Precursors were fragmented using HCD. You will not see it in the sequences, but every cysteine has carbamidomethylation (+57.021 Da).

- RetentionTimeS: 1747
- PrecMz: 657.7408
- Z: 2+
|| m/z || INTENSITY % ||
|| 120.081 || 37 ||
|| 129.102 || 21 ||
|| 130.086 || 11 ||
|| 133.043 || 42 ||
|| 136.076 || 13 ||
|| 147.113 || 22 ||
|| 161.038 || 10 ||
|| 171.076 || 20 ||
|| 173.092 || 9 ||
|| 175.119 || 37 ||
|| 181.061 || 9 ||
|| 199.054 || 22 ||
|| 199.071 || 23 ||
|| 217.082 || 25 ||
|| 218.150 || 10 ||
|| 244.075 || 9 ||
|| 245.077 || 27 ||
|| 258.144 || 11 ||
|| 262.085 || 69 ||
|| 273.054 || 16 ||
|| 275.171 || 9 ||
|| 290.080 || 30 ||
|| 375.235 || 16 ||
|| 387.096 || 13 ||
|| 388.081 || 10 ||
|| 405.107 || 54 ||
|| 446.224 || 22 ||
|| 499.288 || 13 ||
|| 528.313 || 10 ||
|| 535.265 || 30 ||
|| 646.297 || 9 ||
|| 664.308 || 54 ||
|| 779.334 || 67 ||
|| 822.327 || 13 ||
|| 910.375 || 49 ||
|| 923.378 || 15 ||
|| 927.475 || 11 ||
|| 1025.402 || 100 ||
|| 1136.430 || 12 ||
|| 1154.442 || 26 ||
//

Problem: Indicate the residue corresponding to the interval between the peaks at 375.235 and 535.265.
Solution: Gap of 160.030 observed, consistent with residue mass 160.031 for cysteine (C) with carbamidomethylation.

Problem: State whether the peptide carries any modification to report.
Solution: No.

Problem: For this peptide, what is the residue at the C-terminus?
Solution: Arginine [R].

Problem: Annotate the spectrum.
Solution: {"175.119": "y1", "375.235": "y3", "535.265": "y4", "664.308": "y5", "779.334": "y6", "910.375": "y7", "1025.402": "y8", "1154.442": "y9", "290.080": "b2", "405.107": "b3", "646.297": "y5-H2O", "1136.430": "y9-H2O", "387.096": "b3-H2O", "133.043": "a1", "262.085": "a2", "217.082": "internal ED-CO", "245.077": "internal ED"}

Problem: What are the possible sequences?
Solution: CEDMDECSIR - 99%

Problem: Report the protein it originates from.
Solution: Fibrillin-1 (FBN1, P35555), residues 570 to 579.

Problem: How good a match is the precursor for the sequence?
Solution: Expected m/z 657.7416; deviation -1.2 ppm.